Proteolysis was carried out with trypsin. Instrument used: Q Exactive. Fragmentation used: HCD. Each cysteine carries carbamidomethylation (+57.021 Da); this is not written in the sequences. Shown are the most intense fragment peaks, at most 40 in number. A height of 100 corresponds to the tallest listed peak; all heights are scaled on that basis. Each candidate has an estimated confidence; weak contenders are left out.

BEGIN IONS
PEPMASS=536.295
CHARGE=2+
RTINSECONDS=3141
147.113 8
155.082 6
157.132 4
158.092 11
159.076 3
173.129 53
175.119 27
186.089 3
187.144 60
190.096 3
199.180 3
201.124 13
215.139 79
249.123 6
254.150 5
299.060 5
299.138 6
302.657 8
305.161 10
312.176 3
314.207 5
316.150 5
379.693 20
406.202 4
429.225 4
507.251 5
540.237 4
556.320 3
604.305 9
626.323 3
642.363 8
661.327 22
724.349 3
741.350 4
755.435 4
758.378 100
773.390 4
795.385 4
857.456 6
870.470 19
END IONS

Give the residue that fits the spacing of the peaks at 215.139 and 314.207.
The peaks are 99.068 apart, matching valine (V) with residue mass 99.068.

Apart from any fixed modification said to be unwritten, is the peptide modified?
Negative.

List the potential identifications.
#1 TLVPGPTGSSR, probability 99%

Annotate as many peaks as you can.
- 175.119: y1
- 406.202: y4
- 507.251: y5
- 604.305: y6
- 302.657: y6^2
- 661.327: y7
- 758.378: y8
- 379.693: y8^2
- 857.456: y9
- 429.225: y9^2
- 215.139: b2
- 314.207: b3
- 158.092: y1-17
- 741.350: y8-17
- 187.144: a2
- 155.082: PG internal
- 159.076: TG internal
- 254.150: VPG internal

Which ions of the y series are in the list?
y1, y4, y5, y6, y7, y8 and y9.

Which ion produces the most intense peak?
The peak at m/z 758.378 comes from y8, that is, the last 8 residues (PGPTGSSR), charge 1+.

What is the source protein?
Peptidyl-prolyl cis-trans isomerase FKBP8 (Fkbp8, Q3B7U9), residues 96 to 106.

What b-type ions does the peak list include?
b2 and b3.